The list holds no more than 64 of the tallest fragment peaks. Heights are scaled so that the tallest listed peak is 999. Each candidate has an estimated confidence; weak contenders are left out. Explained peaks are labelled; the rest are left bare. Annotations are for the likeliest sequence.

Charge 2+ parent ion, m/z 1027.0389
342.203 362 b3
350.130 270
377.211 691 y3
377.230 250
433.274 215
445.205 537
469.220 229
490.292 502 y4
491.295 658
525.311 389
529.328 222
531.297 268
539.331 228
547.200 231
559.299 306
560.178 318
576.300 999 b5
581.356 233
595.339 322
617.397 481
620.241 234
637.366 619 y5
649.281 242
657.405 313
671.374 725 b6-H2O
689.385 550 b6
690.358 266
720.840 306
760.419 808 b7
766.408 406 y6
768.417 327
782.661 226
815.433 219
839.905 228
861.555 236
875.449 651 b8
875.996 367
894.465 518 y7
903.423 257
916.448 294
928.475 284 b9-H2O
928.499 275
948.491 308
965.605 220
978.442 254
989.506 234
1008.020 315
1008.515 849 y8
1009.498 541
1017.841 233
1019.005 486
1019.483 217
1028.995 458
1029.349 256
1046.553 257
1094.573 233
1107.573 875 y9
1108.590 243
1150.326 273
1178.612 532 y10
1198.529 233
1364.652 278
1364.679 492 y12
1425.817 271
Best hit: LLDFSLADAVNQEFLTTR, near certain
Molecular formula: C92H145N23O30; Precursor mass error: +5.1 ppm; Cleavages seen: 12 of 17; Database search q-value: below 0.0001; Protein's organism: Homo sapiens; Observed mass: 2052.063 Da; Order taken from the database: L1-D3, F4-S5, T16-R18

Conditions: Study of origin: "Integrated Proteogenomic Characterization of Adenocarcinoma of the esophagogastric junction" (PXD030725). Sample source (organism): Homo sapiens. Sample details: material: esophagogastric junction tissue. Proteolysis was carried out with trypsin. The mass spectrometer was autoflex.